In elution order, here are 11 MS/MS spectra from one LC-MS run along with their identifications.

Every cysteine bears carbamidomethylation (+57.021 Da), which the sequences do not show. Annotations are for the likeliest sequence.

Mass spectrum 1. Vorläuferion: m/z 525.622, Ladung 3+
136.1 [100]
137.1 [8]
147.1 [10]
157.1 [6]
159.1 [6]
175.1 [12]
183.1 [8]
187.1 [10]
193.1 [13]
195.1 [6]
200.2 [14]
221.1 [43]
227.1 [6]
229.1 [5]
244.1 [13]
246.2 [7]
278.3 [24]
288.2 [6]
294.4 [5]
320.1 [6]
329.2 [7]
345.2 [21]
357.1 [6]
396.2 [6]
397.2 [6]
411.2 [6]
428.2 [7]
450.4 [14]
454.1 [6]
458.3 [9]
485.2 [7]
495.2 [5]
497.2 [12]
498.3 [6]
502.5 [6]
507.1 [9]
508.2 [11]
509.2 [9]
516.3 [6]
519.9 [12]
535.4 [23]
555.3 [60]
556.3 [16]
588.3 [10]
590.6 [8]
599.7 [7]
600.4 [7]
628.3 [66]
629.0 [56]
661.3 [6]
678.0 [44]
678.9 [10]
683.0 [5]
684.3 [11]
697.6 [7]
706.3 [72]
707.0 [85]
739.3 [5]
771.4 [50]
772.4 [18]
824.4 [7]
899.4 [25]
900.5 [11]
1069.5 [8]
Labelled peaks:
imm Y 136.1
y14 2+ 706.3
y12 2+ 628.3
y5 555.3
y7 771.4
y13 2+ 678.0
b2 221.1
y8 899.4
y5 2+ 278.3
y10 2+ 535.4
y3 345.2
y7 iso1 772.4
y5 iso1 556.3
y8 2+ 450.4
a2 193.1
prec-H2O 3+ 519.9
y1 175.1
y8 iso1 900.5
y6 684.3
y9 2+ 507.1
y4 458.3
y10 1069.5
y11 2+ 599.7
y2 246.2
b3 320.1
y1-H2O 157.1
y2-NH3 229.1
Candidate: YGVGEGLKSEPIVAR
Confidence in the match: confident, 99%
Modifications: none
Molecular formula: C70H115N19O22

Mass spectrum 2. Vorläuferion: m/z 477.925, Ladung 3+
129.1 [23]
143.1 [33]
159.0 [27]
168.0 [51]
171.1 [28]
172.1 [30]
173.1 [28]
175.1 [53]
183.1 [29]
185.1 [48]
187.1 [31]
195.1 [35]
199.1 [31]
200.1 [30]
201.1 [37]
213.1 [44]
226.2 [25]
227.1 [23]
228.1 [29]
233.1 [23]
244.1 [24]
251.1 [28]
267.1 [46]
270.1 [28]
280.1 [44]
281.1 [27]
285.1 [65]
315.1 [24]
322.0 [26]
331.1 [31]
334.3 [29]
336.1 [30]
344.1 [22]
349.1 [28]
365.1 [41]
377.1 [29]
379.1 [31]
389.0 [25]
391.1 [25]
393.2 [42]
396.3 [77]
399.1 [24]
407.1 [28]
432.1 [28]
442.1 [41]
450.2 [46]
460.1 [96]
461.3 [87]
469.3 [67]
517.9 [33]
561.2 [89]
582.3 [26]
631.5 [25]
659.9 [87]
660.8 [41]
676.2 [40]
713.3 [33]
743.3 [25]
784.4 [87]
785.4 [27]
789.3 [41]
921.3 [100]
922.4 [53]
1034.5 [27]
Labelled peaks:
y7 921.3
y6 784.4
y11 2+ 659.9
y3 469.3
b3 285.1
y7 iso1 922.4
y1 175.1
b3-H2O 267.1
a2 143.1
y8 2+ 517.9
y5 713.3
b2 171.1
y8 1034.5
y6 iso1 785.4
y4 582.3
y10 2+ 631.5
Candidate: LGNIIHAMIMYR
Confidence in the match: confident, 99%
Modifications: none
Molecular formula: C64H106N18O15S2

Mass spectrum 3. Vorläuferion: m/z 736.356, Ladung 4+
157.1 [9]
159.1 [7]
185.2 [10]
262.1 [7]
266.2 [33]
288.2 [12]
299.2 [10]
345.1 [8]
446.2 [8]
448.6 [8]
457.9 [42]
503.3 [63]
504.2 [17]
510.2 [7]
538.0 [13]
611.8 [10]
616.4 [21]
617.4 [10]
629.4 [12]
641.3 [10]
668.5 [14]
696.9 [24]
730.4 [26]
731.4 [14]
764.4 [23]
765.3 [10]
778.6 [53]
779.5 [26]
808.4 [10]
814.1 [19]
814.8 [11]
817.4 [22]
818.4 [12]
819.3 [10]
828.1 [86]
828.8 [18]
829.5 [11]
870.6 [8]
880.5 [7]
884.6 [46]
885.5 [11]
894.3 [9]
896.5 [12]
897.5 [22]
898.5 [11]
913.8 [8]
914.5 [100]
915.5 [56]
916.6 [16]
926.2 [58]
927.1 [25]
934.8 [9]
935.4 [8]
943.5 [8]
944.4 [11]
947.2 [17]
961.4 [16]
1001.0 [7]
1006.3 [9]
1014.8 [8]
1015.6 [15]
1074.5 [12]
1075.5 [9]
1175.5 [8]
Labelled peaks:
y9 914.5
b14 2+ 828.1
y5 503.3
b16-H2O 2+ 926.2
y9 iso1 915.5
b13 2+ 778.6
b15 2+ 884.6
y9 2+ 457.9
b3 266.2
y7 730.4
b12 2+ 696.9
y9-NH3 897.5
y8 817.4
y6 616.4
y5 iso1 504.2
y7 iso1 731.4
b11 2+ 668.5
y10 2+ 538.0
y9-H2O 896.5
y8 iso1 818.4
y10 1074.5
y2 288.2
y9-NH3 iso1 898.5
y6 iso1 617.4
b10 2+ 611.8
y1-H2O 157.1
y10 iso1 1075.5
b16 2+ 935.4
y3 or b4-H2O 345.1
y4 446.2
y11 1175.5
imm W 159.1
b5 510.2
Candidate: AGHPFM(ox)WNQHLGYVLTCPSNLGTGLR
Confidence in the match: fairly confident, 85%
Modifications: oxidation on M6
Molecular formula: C131H196N38O36S2

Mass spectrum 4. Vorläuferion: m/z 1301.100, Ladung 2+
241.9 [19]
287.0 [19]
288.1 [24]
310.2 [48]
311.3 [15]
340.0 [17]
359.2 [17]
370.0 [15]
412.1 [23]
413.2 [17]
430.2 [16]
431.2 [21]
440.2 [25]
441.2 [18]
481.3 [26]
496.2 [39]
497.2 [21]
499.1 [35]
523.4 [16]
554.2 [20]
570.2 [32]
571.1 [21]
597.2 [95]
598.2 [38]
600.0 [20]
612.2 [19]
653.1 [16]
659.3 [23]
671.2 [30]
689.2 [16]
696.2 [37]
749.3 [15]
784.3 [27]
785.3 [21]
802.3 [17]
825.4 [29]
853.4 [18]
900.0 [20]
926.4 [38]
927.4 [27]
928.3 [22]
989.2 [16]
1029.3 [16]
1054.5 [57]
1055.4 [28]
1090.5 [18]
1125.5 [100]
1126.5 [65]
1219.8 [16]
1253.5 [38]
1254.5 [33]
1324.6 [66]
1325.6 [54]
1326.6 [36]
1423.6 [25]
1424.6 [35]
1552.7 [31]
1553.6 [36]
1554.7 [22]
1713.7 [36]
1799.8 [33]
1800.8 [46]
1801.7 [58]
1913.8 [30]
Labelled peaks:
y9 1125.5
y4 597.2
y11 1324.6
y9 iso1 1126.5
y8 1054.5
y11 iso1 1325.6
y2 310.2
y3 496.2
y4 iso1 598.2
y7 926.4
y10 1253.5
y5 696.2
y13 iso1 1553.6
b6-H2O 499.1
y15 1799.8
y10 iso1 1254.5
b7-H2O 570.2
y13 1552.7
b8-H2O 671.2
y6 825.4
y8 iso1 1055.4
y7 iso1 927.4
b9-H2O 784.3
y12 1423.6
b5-H2O 412.1
b9 802.3
b4 359.2
b5 430.2
b8 689.2
Candidate: TEAGASATLSCEVAQAQTEVTWYK
Confidence in the match: fairly confident, 90%
Modifications: only the fixed ones
Molecular formula: C111H173N29O41S

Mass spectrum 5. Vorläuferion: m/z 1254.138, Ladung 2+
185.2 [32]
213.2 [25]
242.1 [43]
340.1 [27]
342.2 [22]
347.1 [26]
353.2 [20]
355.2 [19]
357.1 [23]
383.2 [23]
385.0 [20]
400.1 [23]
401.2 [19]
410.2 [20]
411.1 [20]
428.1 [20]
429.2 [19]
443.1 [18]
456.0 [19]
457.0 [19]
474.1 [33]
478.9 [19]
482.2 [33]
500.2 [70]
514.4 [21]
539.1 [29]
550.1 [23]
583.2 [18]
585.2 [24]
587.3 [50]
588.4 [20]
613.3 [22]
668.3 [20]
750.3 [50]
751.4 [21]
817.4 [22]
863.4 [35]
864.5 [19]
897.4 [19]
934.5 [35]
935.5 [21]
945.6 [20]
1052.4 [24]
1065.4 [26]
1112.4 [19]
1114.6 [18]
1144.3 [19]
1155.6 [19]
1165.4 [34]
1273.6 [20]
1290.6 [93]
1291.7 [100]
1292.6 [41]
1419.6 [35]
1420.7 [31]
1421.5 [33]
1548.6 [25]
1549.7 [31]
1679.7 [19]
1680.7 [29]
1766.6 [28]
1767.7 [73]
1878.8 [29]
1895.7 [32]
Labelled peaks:
y11 1290.6
b5 500.2
y5 587.3
y6 750.3
y8 934.5
y12 1419.6
y7 863.4
b5-H2O 482.2
y4 474.1
a2 185.2
y12 iso1 1420.7
y15 1766.6
y9 1065.4
b2 213.2
y13 1548.6
a6 585.2
b3 342.2
b6 613.3
y6 iso1 751.4
y8 iso1 935.5
b4-H2O 411.1
y5 iso1 588.4
y11-NH3 1273.6
y7 iso1 864.5
b4 429.2
y14 1679.7
Candidate: LVESAIQSMEEPQMALYLQQAK
Confidence in the match: fairly confident, 90%
Modifications: none
Molecular formula: C109H179N27O36S2

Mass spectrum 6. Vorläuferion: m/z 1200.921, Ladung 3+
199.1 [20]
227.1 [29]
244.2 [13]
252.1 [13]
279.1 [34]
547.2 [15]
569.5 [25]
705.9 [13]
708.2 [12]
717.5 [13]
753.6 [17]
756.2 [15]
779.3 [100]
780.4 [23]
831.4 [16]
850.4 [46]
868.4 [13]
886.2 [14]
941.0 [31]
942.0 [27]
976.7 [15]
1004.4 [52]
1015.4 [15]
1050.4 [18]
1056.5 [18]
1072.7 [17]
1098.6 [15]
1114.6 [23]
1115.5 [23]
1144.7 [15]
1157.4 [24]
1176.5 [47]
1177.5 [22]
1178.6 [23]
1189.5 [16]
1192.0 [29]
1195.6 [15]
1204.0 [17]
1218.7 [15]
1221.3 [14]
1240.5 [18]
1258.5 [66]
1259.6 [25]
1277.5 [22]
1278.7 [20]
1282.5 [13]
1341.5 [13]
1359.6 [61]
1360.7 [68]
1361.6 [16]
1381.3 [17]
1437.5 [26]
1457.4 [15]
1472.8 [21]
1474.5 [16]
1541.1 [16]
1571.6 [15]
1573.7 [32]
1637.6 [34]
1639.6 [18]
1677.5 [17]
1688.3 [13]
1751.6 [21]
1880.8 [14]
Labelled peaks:
y7 779.3
y12 1258.5
y13 1359.6
b8 1004.4
b10 1176.5
y8 850.4
b14 1637.6
b2 279.1
y15 1573.7
b16 2+ 941.0
b21-NH3 2+ or b21-H2O 2+ 1192.0
b12 1437.5
y12 iso1 1259.6
y31 3+ 1157.4
y10 1114.6
y7 iso1 780.4
b10 iso1 1177.5
b11 1277.5
b15 1751.6
y14 1472.8
y12-H2O 1240.5
y22-H2O 2+ 1204.0
b16 1880.8
y13-H2O 1341.5
Candidate: MFILDRVEGDTCSLNEFTITGSTYAPIGEVHK
Confidence in the match: confident, 99%
Modifications: only the fixed ones
Molecular formula: C158H246N40O52S2

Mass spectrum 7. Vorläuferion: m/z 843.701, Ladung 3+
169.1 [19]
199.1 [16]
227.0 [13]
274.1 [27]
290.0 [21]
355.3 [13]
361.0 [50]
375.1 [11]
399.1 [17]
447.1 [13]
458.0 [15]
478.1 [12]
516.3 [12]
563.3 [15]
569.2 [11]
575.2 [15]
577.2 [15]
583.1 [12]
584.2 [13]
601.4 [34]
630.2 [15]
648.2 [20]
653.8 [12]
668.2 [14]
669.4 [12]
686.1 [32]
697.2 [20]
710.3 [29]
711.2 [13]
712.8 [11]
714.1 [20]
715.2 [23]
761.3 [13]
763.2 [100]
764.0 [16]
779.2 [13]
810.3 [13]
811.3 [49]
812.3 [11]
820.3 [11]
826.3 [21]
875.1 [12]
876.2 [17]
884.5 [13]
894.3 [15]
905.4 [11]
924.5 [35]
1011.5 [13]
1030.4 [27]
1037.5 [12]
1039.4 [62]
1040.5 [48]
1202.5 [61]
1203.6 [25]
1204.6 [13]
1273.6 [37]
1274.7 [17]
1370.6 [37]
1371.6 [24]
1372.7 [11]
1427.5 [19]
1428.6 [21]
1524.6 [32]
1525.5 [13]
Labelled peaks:
y13 2+ 763.2
y8 1039.4
y9 1202.5
b3 361.0
y6 811.3
y8 iso1 1040.5
y10 1273.6
y11 1370.6
y7 924.5
y13 1524.6
y11 2+ 686.1
y5 710.3
y2 274.1
y9 iso1 1203.6
y11 iso1 1371.6
b2 290.0
y12 iso1 1428.6
b5 648.2
y12 1427.5
b7 876.2
y10 iso1 1274.7
y4 563.3
b5-H2O 630.2
y5 iso1 711.2
y13 iso1 1525.5
b6 779.2
y6 iso1 812.3
Candidate: CEAWTMPEPGPAYDLTFCEVR
Confidence in the match: confident, 99%
Modifications: only the fixed ones
Molecular formula: C111H161N27O35S3

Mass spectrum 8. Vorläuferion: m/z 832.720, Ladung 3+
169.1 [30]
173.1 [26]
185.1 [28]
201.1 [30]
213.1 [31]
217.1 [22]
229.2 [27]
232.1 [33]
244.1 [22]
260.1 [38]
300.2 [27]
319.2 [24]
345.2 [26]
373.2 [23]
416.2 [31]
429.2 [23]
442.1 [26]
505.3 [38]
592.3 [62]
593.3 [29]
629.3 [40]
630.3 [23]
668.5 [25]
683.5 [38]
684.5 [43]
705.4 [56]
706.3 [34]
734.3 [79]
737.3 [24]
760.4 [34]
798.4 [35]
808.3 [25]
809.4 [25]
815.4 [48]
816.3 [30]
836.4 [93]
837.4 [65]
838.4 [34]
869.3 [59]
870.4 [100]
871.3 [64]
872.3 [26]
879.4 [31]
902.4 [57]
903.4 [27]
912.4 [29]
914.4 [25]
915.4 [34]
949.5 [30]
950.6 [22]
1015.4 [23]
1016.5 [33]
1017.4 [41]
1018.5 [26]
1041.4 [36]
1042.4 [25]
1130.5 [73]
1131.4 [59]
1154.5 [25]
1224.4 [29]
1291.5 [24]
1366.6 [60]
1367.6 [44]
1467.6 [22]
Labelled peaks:
b10 1130.5
y11 1366.6
b10 iso1 1131.4
y15 2+ 869.3
b8 902.4
y11 iso1 1367.6
b5 629.3
y5 683.5
y8 1041.4
y6 798.4
b6 760.4
b7 2+ 416.2
y7 912.4
b8 iso1 903.4
y8 iso1 1042.4
y9 1154.5
b9 1015.4
a2 244.1
Candidate: RDDLEMAALDPDLENDDFFVR
Confidence in the match: confident, 99%
Modifications: none
Molecular formula: C107H162N28O39S

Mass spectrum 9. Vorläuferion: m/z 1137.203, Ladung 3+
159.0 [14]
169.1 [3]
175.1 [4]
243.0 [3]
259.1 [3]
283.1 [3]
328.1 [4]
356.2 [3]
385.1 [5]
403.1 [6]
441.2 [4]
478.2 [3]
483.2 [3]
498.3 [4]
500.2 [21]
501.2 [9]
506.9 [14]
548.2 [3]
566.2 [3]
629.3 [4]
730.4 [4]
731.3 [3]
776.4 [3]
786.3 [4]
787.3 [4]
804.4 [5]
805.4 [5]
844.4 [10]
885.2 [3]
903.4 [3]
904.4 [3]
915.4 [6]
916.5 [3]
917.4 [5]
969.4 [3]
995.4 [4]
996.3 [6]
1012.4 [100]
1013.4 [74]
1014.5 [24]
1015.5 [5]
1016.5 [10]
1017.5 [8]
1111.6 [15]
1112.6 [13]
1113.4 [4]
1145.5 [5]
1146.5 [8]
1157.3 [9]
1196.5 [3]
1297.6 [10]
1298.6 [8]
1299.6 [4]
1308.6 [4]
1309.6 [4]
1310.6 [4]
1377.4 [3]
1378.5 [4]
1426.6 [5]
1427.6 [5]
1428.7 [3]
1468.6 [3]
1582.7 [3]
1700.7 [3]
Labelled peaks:
y9 1012.4
y9 iso1 1013.4
y4 500.2
y10 1111.6
imm W 159.0
y9 2+ 506.9
y11 1297.6
y7 844.4
b11 1016.5
y4 iso1 501.2
y11 iso1 1298.6
b11 iso1 1017.5
y8 915.4
y3 403.1
b10 917.4
b12 1145.5
y3-H2O 385.1
b9 804.4
y12 1426.6
b13 1308.6
b13 iso1 1309.6
y5 629.3
y1 175.1
a5 328.1
b9-H2O 786.3
a6 441.2
y6 730.4
y9-NH3 995.4
y8 iso1 916.5
b14 1468.6
a9 776.4
y4-NH3 483.2
b5 356.2
b7-H2O 566.2
Candidate: IGAGGIDGYLVEYCLEGSEEWVPANTEPVER
Confidence in the match: confident, 99%
Modifications: only the fixed ones
Molecular formula: C150H225N37O52S

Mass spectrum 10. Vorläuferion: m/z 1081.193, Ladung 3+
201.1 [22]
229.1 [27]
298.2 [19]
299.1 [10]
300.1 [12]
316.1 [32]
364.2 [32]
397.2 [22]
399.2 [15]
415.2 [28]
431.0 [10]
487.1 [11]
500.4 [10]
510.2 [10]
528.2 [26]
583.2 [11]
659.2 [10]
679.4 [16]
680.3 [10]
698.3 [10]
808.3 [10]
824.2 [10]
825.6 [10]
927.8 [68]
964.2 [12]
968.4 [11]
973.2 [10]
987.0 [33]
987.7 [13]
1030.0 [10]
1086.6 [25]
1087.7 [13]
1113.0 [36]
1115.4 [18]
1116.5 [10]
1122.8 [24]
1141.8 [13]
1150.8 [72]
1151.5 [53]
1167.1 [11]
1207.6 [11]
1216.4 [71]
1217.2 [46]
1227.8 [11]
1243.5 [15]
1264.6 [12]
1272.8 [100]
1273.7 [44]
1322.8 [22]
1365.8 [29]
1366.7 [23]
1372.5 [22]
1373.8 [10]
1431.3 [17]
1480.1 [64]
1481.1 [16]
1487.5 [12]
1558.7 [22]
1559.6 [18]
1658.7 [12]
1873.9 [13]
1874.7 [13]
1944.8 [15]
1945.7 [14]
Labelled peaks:
y23 2+ 1272.8
y21 2+ 1150.8
y22 2+ 1216.4
y27 2+ 1480.1
y20-H2O 2+ 1113.0
y27 3+ 987.0
y3 364.2
y25 2+ 1365.8
y19 2+ 1086.6
y11 1372.5
y13 1558.7
y13 iso1 1559.6
y9 1115.4
y6 679.4
y17 1944.8
y10 1243.5
y17 iso1 1945.7
y16 1873.9
y16 iso1 1874.7
y12 1487.5
y8 968.4
y7 808.3
b7 698.3
y9 iso1 1116.5
y17 2+ 973.2
b10 2+ 500.4
Candidate: LGIPMSVLMGANIASEVADEKFCETTIGCK
Confidence in the match: confident, 99%
Modifications: only the fixed ones
Molecular formula: C138H229N35O46S4

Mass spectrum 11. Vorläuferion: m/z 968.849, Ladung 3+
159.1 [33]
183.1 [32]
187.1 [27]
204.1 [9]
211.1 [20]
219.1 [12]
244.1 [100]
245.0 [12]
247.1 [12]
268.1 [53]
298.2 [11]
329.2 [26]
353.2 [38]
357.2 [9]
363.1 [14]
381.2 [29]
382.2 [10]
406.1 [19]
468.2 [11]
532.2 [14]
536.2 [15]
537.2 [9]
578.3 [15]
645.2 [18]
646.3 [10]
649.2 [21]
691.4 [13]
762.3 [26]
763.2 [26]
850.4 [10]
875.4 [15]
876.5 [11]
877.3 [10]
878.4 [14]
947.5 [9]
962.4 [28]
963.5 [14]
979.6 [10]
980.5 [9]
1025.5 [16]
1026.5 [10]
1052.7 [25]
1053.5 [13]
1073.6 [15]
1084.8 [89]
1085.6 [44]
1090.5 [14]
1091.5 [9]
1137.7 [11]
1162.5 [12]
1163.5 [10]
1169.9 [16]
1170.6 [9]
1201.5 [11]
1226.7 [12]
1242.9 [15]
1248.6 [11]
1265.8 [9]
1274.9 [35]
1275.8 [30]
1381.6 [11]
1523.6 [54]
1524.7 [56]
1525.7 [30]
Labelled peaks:
b3 244.1
y18 2+ 1084.8
y12 iso1 1524.7
y12 1523.6
y22 2+ 1274.9
a2 159.1
b2 187.1
a4 329.2
y12 2+ 762.3
y8 1025.5
y20 2+ 1169.9
y4 536.2
y7 878.4
b14 2+ or y17 3+ 691.4
y9 1162.5
b14 1381.6
y16 2+ 979.6
y22 3+ 850.4
y8 iso1 1026.5
y9 iso1 1163.5
b10 947.5
b4 357.2
y22-H2O 2+ 1265.8
Candidate: SVGLPIGLPLSSM(ox)IPYTHFDVQFLEK
Confidence in the match: fairly confident, 90%
Modifications: oxidation on M13
Molecular formula: C136H210N30O38S

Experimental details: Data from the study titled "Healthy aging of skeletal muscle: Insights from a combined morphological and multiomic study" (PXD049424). Species of origin: Homo sapiens. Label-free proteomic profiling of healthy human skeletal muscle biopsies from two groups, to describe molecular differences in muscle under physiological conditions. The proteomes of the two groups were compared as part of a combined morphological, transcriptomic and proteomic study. Enzyme: trypsin. The instrument was Orbitrap Fusion Lumos, and the fragmentation method was HCD. Fragment tolerance: 0.5 m/z.